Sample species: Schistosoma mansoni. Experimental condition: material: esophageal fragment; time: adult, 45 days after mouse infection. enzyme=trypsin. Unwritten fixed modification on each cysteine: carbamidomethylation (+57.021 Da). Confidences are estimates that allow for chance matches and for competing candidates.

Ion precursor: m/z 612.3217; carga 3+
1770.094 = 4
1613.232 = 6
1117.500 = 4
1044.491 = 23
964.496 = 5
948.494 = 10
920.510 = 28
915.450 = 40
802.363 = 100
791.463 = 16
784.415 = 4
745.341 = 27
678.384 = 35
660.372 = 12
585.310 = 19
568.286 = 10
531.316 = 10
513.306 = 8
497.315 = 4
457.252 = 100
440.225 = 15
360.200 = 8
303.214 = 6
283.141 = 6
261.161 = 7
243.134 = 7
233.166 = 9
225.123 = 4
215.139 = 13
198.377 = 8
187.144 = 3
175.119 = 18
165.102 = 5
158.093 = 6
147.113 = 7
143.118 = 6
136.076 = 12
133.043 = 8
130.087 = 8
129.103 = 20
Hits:
#1 KTSTIFIELGCQPGQR (0.99)
PTMs: only the fixed ones
Molecular formula: C79H131N23O25S
Calculated mass: 1833.9407 Da
Intensity explained: 83%
Bonds covered: 10 of 15
Fragment ions: 175.119 (y1), 360.200 (y3), 457.252 (y4), 585.310 (y5), 745.341 (y6), 802.363 (y7), 915.450 (y8), 1044.491 (y9), 531.316 (b5), 678.384 (b6), 791.463 (b7), 920.510 (b8), 158.093 (y1-NH3), 440.225 (y4-NH3), 568.286 (y5-NH3), 513.306 (b5-H2O), 660.372 (b6-H2O), 187.144 (TI-CO internal), 215.139 (TI internal), 225.123 (IE-H2O internal), 233.166 (IF-CO internal), 243.134 (IE internal), 261.161 (IF internal), 283.141 (QPG internal), 133.043 (C(cam) immonium)